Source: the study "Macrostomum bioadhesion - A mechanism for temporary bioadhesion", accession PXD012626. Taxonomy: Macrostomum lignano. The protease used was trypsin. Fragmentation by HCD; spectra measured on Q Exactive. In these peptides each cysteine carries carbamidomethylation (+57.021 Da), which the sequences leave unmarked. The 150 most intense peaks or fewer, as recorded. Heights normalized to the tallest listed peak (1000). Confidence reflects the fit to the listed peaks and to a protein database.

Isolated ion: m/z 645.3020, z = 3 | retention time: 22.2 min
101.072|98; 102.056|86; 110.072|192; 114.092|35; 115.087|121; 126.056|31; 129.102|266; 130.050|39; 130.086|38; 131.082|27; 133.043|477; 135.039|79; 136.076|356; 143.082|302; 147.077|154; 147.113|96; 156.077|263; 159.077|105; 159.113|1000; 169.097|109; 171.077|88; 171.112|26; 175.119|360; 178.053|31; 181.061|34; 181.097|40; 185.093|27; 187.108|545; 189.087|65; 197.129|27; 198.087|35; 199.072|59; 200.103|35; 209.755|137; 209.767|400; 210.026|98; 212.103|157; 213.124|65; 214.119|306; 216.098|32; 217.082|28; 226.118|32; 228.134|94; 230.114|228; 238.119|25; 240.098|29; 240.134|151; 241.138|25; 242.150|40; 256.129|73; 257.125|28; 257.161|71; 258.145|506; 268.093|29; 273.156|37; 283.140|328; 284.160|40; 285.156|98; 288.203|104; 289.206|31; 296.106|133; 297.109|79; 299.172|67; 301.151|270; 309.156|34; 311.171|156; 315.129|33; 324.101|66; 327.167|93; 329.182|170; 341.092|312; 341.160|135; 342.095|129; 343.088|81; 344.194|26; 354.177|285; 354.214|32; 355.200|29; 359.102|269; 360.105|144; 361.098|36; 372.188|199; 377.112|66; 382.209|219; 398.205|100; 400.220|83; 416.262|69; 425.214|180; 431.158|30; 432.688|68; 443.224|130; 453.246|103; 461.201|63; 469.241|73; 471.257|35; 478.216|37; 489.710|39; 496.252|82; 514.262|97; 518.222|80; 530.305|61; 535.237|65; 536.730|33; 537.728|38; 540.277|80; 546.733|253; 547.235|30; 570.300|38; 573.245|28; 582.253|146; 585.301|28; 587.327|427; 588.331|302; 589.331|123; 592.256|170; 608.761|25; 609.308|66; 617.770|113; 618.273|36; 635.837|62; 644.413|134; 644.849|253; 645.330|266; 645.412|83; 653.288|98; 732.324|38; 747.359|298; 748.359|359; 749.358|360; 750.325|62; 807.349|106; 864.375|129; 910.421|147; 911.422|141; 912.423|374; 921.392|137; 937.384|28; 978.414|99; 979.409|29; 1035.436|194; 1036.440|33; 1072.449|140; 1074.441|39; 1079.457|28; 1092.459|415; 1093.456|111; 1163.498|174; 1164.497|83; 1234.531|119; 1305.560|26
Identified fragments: 159.113 -> a2; 187.108 -> b2; 258.145 -> b3; 1092.459 -> y15; 214.119 -> int AAA; 301.151 -> int AAAS; 156.077 -> y1; 546.733 -> y15^2; 230.114 -> int AAS; 382.209 -> b5-18; 1035.436 -> y14; 110.072 -> imm H; 1163.498 -> y16; 592.256 -> y7; 329.182 -> b4; 212.103 -> int AAS-18; 311.171 -> b4-18; 240.134 -> b3-18; 582.253 -> y16^2; 921.392 -> y12; 341.160 -> y4; 864.375 -> y11; 1234.531 -> y17; 617.770 -> y17^2; 1093.456 -> y15 isotope; 169.097 -> b2-18; 807.349 -> y10; 453.246 -> b6-18; 978.414 -> y13; 653.288 -> y18^2; 285.156 -> int AAAA; 400.220 -> b5; 1164.497 -> y16 isotope; 518.222 -> y14^2; 540.277 -> b7-18; 432.688 -> y11^2; 535.237 -> y6; 461.201 -> y12^2; 750.325 -> y9; 242.150 -> int VAA; 1074.441 -> y15-18; 489.710 -> y13^2; 732.324 -> y20^2; 537.728 -> y15-18^2; 478.216 -> y5; 618.273 -> y17^2 isotope; 471.257 -> b6; 200.103 -> int AAG; 198.087 -> int GGT-18; 1036.440 -> y14 isotope; 216.098 -> int GGT; 547.235 -> y15^2 isotope; 979.409 -> y13 isotope; 257.125 -> int AAGG; 573.245 -> y16-18^2; 1305.560 -> y18; 241.138 -> b3-18 isotope; 608.761 -> y17-18^2
Possible peptides:
* SVAAAASAAAAGGGGGGGTGGHGGAH (secure, 99%)
Formula: C76H120N30O30
Monoisotopic mass: 1932.8787 Da
Matched intensity: 42%
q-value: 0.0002
From protein: U6 snRNA-associated Sm-like protein LSm2 (BOX15_Mlig022163g1, A0A267E9I4)
Organism: Macrostomum lignano
Probable co-eluting peptide: ESCYCGNQIR, 2+, precursor 643.77. Ions: 175.119 -> y1; 217.082 -> b2; 288.203 -> y2; 377.112 -> b3; 416.262 -> y3; 530.305 -> y4; 587.327 -> y5; 747.359 -> y6; 910.421 -> y7